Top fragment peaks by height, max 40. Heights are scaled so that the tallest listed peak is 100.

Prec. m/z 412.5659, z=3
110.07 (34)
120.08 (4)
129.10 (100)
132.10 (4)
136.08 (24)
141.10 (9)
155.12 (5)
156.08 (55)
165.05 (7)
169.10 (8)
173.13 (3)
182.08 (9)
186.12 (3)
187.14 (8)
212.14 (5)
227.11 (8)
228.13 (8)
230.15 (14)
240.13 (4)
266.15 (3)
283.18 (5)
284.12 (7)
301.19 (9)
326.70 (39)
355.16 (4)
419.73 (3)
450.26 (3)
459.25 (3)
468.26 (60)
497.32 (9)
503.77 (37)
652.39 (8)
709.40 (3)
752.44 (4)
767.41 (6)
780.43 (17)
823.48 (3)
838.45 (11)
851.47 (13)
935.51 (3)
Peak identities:
156.08: y1
227.11: y2
652.39: y6
326.70: y6²⁺
767.41: y7
838.45: y8
419.73: y8²⁺
935.51: y9
468.26: y9²⁺
503.77: y10²⁺
230.15: b2
301.19: b3
459.25: y9-H2O²⁺
212.14: b2-H2O
283.18: b3-H2O
141.10: int(AP-CO)
169.10: int(AP)
228.13: int(GVA)
240.13: int(APA)
284.12: int(PAD)
355.16: int(APAD)
110.07: H immonium
Best match: TKAPADLRGVAH
How sure: very high, 99%
PTMs: none
Chemical formula: C53H90N18O16
Share of listed intensity explained: 61%
From protein: Complement C4-B (C4B, P0C0L5)
Position in protein: 1203-1214
Species: Homo sapiens
Measured neutral mass: 1234.676 Da
Termini: one end was not made by the enzyme
Stretches of unproven order: T1-K2, L7-V10

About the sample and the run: Organism of origin: Homo sapiens. Conditions of this sample: material: prefrontal cortex, sarkosyl-insoluble filament extract; clinical group: FTLD-TDP type C; extract: sarkosyl-insoluble, chymotrypsin digest; fraction: 2. Digested with chymotrypsin. Setup: Q Exactive Plus, HCD.